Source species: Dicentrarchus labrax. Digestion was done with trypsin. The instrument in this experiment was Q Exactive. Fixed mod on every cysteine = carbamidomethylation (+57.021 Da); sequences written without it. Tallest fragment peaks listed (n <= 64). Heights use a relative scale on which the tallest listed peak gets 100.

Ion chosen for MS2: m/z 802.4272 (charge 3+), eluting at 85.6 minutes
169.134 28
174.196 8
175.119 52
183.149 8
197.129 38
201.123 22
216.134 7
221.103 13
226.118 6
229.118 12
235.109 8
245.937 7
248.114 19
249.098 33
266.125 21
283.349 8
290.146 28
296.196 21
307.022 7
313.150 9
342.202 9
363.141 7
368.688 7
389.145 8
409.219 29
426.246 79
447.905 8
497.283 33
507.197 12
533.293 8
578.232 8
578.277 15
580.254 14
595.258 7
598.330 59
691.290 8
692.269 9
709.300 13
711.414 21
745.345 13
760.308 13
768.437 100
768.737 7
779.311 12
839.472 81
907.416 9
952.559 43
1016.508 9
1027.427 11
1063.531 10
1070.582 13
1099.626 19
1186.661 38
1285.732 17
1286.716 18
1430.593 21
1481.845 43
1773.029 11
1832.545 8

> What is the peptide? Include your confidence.
* QHNSGANSKPVVSFIAGLTAPPGR	99%

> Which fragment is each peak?
175.119: y1; 426.246: y4; 497.283: y5; 598.330: y6; 711.414: y7; 768.437: y8; 839.472: y9; 952.559: y10; 1099.626: y11; 1186.661: y12; 1285.732: y13; 1481.845: y15; 1070.582: y22^2+; 266.125: b2; 595.258: b6; 709.300: b7; 409.219: y4-NH3; 248.114: b2-H2O; 249.098: b2-NH3; 363.141: b3-NH3; 507.197: b5-NH3; 578.232: b6-NH3; 691.290: b7-H2O; 692.269: b7-NH3; 779.311: b8-NH3; 169.134: int. PV-CO; 197.129: int. PV; 216.134: int. SK; 235.109: int. SF; 296.196: int. PVV